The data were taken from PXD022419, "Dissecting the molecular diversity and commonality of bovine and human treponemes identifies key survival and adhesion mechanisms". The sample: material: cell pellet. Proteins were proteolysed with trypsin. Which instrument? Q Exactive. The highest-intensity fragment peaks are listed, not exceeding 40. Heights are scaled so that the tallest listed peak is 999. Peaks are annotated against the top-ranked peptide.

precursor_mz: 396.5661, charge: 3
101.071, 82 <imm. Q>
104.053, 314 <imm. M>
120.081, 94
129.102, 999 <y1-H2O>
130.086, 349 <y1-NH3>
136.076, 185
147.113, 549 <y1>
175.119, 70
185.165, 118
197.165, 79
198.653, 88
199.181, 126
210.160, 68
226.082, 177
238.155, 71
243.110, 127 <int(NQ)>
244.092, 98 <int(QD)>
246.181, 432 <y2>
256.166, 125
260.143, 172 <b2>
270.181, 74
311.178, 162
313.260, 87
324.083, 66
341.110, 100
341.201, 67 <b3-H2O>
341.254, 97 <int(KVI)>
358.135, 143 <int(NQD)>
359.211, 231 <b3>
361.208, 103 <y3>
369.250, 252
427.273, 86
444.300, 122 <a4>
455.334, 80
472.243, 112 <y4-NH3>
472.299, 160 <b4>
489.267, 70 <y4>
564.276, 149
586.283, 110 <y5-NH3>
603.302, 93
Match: MKVILNQDVK
P(correct): 99%
Runners-up: none
Chemical formula: C52H94N14O15S; Precursor error: +1.8 ppm; Share of listed intensity explained: 65%; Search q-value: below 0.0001; Observed mass: 1186.676 Da; Stretches of unproven order: M1-K2, L5-N6